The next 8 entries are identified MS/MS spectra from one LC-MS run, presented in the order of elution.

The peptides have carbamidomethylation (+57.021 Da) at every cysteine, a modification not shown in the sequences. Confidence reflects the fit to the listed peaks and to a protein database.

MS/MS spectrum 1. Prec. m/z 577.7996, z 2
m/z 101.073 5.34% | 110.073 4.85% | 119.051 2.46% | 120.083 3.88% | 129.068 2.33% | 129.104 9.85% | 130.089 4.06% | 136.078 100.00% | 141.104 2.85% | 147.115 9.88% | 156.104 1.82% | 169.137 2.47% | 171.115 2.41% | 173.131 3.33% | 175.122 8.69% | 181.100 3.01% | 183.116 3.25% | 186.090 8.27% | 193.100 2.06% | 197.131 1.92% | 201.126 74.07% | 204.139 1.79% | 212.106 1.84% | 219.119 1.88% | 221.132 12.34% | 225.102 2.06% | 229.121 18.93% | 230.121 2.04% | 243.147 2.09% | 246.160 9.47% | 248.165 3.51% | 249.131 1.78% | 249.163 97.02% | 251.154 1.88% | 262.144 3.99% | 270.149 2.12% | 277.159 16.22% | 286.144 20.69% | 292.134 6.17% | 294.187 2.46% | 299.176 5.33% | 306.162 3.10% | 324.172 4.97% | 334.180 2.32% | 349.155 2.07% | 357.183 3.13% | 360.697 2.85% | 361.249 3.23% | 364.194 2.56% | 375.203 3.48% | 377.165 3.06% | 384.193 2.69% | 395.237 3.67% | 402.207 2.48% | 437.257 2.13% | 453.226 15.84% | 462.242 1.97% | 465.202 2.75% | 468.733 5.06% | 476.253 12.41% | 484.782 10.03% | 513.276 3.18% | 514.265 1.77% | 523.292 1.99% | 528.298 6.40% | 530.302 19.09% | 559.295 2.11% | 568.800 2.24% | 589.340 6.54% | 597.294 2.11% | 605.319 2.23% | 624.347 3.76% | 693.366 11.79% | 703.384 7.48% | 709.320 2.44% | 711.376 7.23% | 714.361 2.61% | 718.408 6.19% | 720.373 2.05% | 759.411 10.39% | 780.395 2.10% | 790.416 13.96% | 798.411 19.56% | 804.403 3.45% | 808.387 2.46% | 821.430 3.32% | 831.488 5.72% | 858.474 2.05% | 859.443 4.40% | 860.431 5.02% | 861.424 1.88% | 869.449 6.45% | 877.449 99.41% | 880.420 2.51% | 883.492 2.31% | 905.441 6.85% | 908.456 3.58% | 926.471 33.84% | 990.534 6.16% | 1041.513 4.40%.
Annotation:
* 147.115 = y1 +K
* 294.187 = y2 +F
* 395.237 = y3 +T
* 523.292 = y4 +Q
* 624.347 = y5 +T
* 711.376 = y6 +S
* 798.411 = y7 +S
* 869.449 = y8 +A
* 926.471 = y9 +G
* 229.121 = b2 +DL
* 286.144 = b3 +G
* 357.183 = b4 +A
* 129.104 = y1-H2O
* 130.089 = y1-NH3
* 277.159 = y2-NH3
* 693.366 = y6-H2O
* 780.395 = y7-H2O
* 908.456 = y9-H2O
* 201.126 = a2
* 101.073 = immonium Q
* 120.083 = immonium F
Top candidate: DLGASSTQTFK
Match confidence: 99%
Probable co-eluting peptide: LGYQYPGSAAK, charge 2, m/z 577.81; its peaks: b2 171.115, b3 334.180, b4 462.242, y6 530.302, y8 821.430, y10 1041.513

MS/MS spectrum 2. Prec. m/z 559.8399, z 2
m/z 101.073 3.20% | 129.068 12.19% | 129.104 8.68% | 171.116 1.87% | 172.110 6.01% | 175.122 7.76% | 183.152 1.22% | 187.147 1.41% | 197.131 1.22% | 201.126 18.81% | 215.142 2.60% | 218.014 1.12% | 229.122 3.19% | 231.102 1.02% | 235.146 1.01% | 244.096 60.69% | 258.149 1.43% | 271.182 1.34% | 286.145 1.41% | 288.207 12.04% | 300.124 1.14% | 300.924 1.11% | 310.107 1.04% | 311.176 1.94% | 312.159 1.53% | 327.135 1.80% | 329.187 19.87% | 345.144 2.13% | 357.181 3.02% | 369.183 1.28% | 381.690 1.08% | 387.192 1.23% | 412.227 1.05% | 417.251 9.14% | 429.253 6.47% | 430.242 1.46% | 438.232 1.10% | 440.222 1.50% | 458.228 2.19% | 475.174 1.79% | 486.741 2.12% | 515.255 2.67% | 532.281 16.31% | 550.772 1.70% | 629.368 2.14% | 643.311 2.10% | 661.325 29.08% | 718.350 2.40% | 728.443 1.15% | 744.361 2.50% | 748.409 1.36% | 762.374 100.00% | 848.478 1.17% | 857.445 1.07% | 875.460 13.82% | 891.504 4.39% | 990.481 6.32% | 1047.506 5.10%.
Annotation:
* 429.253 = y4
* 629.368 = y6 +SI
* 728.443 = y7 +V
* 891.504 = y8 +Y
* 201.126 = y2-NH3
* 412.227 = y4-NH3
Top candidate: KVYVSIPNAK
Match confidence: 90%

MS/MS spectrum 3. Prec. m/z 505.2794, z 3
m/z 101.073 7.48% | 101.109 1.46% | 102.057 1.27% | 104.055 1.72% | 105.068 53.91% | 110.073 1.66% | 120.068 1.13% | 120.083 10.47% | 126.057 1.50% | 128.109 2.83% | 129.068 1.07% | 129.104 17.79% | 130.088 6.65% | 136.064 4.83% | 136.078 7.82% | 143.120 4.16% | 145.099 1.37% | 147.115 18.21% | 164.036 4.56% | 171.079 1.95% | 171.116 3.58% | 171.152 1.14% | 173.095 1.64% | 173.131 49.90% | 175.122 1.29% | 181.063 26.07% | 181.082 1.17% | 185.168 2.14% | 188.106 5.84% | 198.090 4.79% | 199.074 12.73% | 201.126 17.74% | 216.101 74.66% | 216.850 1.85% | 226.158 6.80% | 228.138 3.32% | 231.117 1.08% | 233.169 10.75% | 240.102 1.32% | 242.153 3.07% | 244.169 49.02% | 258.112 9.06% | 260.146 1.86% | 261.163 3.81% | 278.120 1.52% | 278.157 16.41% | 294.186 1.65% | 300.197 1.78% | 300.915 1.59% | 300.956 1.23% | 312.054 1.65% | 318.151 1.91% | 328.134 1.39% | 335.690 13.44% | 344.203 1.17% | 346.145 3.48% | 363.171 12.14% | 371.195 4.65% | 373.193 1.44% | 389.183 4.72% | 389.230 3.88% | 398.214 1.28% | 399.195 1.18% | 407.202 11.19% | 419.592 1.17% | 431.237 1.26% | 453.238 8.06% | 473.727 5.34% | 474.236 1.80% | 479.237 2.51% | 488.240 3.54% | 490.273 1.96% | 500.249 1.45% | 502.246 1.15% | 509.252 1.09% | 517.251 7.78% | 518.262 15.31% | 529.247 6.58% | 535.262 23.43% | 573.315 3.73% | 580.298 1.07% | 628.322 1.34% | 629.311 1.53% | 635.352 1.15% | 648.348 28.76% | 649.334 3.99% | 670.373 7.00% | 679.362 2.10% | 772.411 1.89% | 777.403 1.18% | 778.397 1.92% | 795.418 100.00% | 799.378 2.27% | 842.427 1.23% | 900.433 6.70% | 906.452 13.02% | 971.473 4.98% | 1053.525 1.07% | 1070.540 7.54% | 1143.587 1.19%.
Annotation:
* 147.115 = y1 +K
* 244.169 = y2 +P
* 635.352 = y5 +YLD
* 772.411 = y6 +H
* 1143.587 = y10
* 201.126 = b2 +TV
* 300.197 = b3 +V
* 129.104 = y1-H2O
* 130.088 = y1-NH3
* 226.158 = y2-H2O
* 648.348 = y12-H2O 2+
* 431.237 = b9-H2O 2+
* 173.131 = a2
* 529.247 = int HYLD
* 101.109 = immonium K
* 110.073 = immonium H
* 136.078 = immonium Y
Top candidate: TVVATGNVHYLDPK
Match confidence: 99%
Probable co-eluting peptide: SQFIQEMK, charge 2, m/z 505.76; its peaks: b2 216.101, y2 278.157, b3 363.171, y3 407.202, y4 535.262, y6 795.418

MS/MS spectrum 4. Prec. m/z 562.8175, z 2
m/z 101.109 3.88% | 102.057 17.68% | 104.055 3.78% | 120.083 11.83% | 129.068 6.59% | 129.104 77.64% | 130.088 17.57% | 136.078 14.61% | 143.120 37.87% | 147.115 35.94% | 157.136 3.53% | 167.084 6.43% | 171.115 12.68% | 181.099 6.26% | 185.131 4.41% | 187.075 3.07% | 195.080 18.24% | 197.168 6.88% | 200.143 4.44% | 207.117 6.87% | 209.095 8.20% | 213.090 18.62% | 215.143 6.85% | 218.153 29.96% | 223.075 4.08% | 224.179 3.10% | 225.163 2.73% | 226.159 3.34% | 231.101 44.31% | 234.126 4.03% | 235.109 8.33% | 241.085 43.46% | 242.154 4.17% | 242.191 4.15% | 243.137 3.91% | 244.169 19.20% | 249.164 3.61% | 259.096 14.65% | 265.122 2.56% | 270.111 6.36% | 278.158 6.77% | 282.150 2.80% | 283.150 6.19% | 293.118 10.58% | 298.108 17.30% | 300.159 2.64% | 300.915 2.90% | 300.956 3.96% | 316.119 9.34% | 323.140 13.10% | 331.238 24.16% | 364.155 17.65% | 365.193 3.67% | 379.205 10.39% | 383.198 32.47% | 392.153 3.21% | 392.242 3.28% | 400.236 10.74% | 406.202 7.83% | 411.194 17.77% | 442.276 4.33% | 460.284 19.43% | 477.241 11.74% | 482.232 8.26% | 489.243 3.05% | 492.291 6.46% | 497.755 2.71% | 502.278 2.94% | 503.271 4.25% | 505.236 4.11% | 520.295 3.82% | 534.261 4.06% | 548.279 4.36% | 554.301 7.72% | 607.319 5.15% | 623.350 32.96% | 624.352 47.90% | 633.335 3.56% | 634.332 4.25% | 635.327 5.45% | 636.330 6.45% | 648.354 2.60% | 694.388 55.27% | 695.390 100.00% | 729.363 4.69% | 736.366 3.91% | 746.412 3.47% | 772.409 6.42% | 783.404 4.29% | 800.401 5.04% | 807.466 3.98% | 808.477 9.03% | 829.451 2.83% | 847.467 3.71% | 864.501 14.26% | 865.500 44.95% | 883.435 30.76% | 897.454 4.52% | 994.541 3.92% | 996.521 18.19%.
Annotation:
* 147.115 = y1 +K
* 278.158 = y2 +M
* 379.205 = y3 +T
* 492.291 = y4 +I
* 607.319 = y5 +D
* 736.366 = y6 +E
* 883.435 = y7 +F
* 996.521 = y8 +L
* 242.191 = b2 +KL
* 633.335 = b5 +FED
* 746.412 = b6 +I
* 847.467 = b7 +T
* 129.104 = y1-H2O
* 130.088 = y1-NH3
* 224.179 = b2-H2O
* 225.163 = b2-NH3
* 829.451 = b7-H2O
* 101.109 = a1
* 554.301 = prec-NH3 2+
* 102.057 = immonium E
* 104.055 = immonium M
* 120.083 = immonium F
Top candidate: KLFEDITMK
Match confidence: 90%
Probable co-eluting peptide: TRQDIDALGSLDPQR, charge 3, m/z 562.30; its peaks: y3 400.236, b6 729.363, y7 772.409, b7 800.401

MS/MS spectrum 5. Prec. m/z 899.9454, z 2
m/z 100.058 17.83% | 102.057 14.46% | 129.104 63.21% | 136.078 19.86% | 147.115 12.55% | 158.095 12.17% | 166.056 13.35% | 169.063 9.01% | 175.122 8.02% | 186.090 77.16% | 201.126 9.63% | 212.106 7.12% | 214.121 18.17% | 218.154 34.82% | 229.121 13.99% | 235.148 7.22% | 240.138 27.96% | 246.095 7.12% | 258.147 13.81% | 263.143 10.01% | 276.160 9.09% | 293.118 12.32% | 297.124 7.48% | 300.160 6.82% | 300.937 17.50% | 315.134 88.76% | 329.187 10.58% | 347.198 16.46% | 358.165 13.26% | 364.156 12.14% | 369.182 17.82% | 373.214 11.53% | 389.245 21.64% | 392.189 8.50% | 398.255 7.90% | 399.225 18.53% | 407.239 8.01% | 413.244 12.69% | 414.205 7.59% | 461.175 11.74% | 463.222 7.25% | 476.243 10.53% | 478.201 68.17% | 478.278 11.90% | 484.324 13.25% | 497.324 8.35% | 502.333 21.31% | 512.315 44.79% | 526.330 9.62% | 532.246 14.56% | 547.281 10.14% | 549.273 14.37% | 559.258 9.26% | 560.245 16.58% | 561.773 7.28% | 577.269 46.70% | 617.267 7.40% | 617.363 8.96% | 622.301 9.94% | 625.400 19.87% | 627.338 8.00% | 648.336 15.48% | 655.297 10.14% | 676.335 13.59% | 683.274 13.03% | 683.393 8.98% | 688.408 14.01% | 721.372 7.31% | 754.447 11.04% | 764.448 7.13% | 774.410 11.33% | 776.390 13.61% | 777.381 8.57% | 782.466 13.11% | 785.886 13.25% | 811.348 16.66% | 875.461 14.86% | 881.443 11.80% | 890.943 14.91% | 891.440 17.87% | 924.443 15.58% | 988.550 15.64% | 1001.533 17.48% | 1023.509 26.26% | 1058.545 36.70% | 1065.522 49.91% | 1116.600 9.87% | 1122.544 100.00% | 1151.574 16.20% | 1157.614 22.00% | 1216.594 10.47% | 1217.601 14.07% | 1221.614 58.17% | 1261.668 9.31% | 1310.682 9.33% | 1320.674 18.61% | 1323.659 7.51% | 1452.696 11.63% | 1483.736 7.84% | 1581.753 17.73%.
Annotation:
* 218.154 = y2 +KA
* 347.198 = y3 +E
* 476.243 = y4 +E
* 547.281 = y5 +A
* 648.336 = y6 +T
* 776.390 = y7 +Q
* 875.461 = y8 +V
* 988.550 = y9 +L
* 1116.600 = y10 +Q
* 627.338 = y11 2+ +H
* 1310.682 = y12 +G
* 721.372 = y13 2+ +M
* 785.886 = y14 2+ +E
* 229.121 = b2 +LD
* 358.165 = b3 +E
* 811.348 = b7
* 924.443 = b8 +L
* 1023.509 = b9 +V
* 1151.574 = b10 +Q
* 1323.659 = b12 +TA
* 1452.696 = b13 +E
* 1581.753 = b14 +E
* 329.187 = y3-H2O
* 777.381 = y14-NH3 2+
* 201.126 = a2
* 890.943 = prec-H2O 2+
* 891.440 = prec-NH3 2+
* 102.057 = immonium E
Top candidate: LDEMGHQLVQTAEEKA
Match confidence: 99%

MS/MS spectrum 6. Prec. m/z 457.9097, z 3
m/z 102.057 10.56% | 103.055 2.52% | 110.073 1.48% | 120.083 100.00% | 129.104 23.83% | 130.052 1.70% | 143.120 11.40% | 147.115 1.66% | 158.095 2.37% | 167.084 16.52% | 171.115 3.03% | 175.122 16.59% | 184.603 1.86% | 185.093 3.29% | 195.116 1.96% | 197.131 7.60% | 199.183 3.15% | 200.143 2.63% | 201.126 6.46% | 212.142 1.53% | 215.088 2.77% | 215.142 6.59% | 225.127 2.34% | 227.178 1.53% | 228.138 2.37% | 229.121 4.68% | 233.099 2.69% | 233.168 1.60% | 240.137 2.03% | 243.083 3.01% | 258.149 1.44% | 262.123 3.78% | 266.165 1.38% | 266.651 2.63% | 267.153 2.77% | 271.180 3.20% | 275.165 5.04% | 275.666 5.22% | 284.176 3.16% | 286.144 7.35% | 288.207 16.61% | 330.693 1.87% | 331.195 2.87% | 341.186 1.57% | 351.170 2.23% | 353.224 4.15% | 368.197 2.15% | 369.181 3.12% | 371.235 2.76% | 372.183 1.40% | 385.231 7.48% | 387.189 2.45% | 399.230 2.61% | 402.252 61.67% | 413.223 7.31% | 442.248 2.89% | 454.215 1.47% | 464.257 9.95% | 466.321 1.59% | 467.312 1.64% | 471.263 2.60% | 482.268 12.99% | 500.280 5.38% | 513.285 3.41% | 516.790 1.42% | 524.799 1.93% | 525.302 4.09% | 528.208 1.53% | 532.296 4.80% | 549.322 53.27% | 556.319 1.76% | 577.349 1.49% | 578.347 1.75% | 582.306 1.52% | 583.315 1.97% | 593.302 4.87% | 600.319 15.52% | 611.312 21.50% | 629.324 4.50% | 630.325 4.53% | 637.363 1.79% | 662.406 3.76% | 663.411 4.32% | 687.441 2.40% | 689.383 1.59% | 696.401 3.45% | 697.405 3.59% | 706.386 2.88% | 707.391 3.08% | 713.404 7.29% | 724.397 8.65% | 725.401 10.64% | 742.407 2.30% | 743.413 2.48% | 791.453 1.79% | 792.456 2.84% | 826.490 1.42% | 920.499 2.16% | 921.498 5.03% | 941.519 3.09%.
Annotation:
* 147.115 = y1 +K
* 284.176 = y2 +H
* 442.248 = y4 +SA
* 513.285 = y5 +A
* 600.319 = y6 +S
* 713.404 = y7 +L
* 826.490 = y8 +L
* 941.519 = y9 +D
* 471.263 = y9 2+
* 556.319 = y11 2+ +GI
* 129.104 = y1-H2O
* 266.165 = y2-H2O
* 267.153 = y2-NH3
* 582.306 = y6-H2O
* 243.083 = b2-H2O
* 102.057 = a1
* 233.099 = a2
* 110.073 = immonium H
Top candidate: EMGIDLLSASAHK
Match confidence: 90%

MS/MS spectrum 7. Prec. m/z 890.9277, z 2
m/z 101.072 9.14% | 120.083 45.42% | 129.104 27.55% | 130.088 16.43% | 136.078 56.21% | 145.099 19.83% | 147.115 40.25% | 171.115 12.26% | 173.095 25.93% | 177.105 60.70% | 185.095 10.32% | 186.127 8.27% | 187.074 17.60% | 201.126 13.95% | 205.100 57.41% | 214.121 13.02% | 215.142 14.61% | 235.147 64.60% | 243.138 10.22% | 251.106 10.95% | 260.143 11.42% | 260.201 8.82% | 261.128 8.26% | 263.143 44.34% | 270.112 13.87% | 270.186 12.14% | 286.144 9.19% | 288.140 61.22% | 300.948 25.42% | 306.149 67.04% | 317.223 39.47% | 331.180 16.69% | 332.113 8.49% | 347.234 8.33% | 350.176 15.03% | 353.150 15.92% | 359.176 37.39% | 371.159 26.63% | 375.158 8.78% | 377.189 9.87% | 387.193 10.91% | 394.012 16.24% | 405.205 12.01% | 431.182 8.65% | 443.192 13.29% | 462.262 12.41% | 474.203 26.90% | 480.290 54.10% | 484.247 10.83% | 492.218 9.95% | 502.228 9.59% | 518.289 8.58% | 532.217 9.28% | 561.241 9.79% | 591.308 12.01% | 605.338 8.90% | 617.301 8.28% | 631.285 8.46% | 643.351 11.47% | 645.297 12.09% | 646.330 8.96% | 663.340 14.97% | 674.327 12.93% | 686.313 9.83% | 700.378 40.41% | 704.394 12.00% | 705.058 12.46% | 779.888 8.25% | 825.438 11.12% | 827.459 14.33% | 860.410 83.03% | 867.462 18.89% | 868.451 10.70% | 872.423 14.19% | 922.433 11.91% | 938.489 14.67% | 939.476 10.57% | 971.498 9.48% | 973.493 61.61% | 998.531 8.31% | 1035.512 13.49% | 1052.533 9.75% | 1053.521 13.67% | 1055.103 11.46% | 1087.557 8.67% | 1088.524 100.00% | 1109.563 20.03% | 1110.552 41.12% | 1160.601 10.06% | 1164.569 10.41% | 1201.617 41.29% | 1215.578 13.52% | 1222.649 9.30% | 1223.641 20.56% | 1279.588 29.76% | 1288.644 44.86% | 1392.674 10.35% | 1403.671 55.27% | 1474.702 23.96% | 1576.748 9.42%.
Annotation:
* 147.115 = y1 +K
* 405.205 = y3 +EE
* 518.289 = y4 +L
* 922.433 = y7 +M[+15.9949]EQ
* 1035.512 = y8 +L
* 1164.569 = y9 +E
* 1279.588 = y10 +D
* 1392.674 = y11 +L
* 187.074 = b2 +DA
* 129.104 = y1-H2O
* 130.088 = y1-NH3
* 387.193 = y3-H2O
* 631.285 = y10-H2O 2+
* 1576.748 = y13-H2O
* 270.112 = b3-H2O
* 371.159 = b4-H2O
* 484.247 = b5-H2O
* 101.072 = immonium Q
Top candidate: DATTLDELM[+15.9949]EQLEEK
Match confidence: 90%
Probable co-eluting peptide: GFTADSLDICGYYGLK, charge 2, m/z 890.42; its peaks: b2 205.100, y2 260.201, b3 306.149, y3 317.223, b4 377.189, y4 480.290, b5 492.218, y5 643.351, y6 700.378, y7 860.410, y8 973.493, y9 1088.524, y11 1288.644, y12 1403.671, y13 1474.702

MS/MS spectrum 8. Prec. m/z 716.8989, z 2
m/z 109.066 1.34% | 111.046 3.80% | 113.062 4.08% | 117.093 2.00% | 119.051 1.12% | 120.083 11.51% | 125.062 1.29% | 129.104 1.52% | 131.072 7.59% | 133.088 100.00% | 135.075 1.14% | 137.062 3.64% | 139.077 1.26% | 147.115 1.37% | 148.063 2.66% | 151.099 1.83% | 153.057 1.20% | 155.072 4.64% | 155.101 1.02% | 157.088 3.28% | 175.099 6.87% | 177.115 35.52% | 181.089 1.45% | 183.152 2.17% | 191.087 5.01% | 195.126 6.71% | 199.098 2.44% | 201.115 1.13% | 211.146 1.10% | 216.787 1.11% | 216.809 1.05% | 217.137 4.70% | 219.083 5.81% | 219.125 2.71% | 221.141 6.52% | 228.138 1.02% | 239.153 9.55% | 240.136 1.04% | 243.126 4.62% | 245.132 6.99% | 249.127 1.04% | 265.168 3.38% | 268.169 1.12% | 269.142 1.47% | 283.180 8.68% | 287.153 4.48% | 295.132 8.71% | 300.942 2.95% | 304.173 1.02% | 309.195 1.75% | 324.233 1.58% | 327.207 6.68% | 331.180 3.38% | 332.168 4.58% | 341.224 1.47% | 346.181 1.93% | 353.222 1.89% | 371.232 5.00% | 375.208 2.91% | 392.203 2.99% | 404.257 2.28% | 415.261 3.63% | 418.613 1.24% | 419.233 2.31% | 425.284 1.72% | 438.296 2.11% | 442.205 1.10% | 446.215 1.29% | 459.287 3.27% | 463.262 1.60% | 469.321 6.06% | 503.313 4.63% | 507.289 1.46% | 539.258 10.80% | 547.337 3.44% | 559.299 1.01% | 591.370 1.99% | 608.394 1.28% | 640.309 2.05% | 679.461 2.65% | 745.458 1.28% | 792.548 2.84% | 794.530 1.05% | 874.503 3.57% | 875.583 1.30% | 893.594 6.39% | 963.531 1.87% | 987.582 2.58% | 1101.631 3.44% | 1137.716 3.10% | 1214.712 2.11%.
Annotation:
* 147.115 = y1 +K
* 404.257 = y4 +ASV
* 745.458 = y7 +DII
* 874.503 = y8 +E
* 987.582 = y9 +I
* 1101.631 = y10 +N
* 1214.712 = y11 +L
* 219.083 = b2 +M[+15.9949]A
* 332.168 = b3 +L
* 446.215 = b4 +N
* 559.299 = b5 +I
* 129.104 = y1-H2O
* 268.169 = b3-CH4SO
* 191.087 = a2
* 304.173 = a3
Top candidate: M[+15.9949]ALNIEDIIASVK
Match confidence: 90%
Probable co-eluting peptide: KQIVPIITPFFE, charge 2, m/z 716.42; its peaks: y1 148.063, y2 295.132, y3 442.205, b4 469.321, y4 539.258, y5 640.309, b6 679.461, b7 792.548, b8 893.594, y8 963.531, b10 1137.716

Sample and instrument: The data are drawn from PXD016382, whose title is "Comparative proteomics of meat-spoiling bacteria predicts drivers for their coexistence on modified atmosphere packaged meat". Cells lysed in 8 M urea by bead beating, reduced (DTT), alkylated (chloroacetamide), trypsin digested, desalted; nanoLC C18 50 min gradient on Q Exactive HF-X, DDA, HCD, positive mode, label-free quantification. Recorded for this sample: material: bacterial cells; medium: meat simulation medium; time: exponential growth phase. Proteolytic enzyme: trypsin. MS instrument: Q Exactive HF-X | fragmentation: HCD.